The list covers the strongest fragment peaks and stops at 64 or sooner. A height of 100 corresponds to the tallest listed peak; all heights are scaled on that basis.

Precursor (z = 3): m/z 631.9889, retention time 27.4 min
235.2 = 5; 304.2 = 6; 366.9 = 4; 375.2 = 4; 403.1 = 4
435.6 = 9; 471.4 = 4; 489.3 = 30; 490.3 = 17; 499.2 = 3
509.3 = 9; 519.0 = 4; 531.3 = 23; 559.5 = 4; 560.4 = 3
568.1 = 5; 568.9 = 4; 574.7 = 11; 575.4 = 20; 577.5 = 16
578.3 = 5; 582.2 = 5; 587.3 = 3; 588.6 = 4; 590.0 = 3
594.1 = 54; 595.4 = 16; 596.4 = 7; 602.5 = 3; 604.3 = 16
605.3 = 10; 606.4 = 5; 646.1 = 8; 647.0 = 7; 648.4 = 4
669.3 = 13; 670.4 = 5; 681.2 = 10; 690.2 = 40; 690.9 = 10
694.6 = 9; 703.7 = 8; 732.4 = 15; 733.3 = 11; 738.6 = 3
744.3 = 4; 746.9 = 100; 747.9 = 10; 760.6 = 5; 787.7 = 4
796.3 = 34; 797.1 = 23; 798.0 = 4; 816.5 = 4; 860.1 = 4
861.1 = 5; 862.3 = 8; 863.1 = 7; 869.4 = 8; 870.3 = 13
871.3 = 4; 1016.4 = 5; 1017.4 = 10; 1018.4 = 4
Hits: {"N[Deamidated]GMVLKPHFHKDWQR": "moderate", "NGMVLKPHFHKDWQ[Deamidated]R": "very low"}
The doubt is over which residue is modified.
Source protein: Large ribosomal subunit protein eL13 (RPL13, P26373); Protein positions: 6-20; Neutral mass: 1892.945 Da
Ion assignments for the leading candidate: 489.3 y3; 604.3 y4; 732.4 y5; 869.4 y6; 435.6 y6^2; 1016.4 y7; 577.5 y8^2; 690.2 y10^2; 574.7 y13^3; 594.1 y14^3; 304.2 b3; 403.1 b4; 703.7 b12^2; 587.3 y4-NH3; 499.2 b5-NH3; 694.6 b12-H2O^2; 531.3 y12^3 or b13^3; 796.3 b13^2 or y12^2

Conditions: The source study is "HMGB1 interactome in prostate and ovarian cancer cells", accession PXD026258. The sample material stems from Homo sapiens. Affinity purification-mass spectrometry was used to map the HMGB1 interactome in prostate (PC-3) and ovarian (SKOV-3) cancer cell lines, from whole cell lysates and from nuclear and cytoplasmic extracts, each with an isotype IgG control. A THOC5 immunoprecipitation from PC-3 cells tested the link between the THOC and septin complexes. Sample details: material: cancer cells. Cleaved with trypsin. The mass spectrometer used was LTQ Orbitrap Velos, with CID as the fragmentation method. Fragment masses are of low resolution, good to about 0.5 m/z.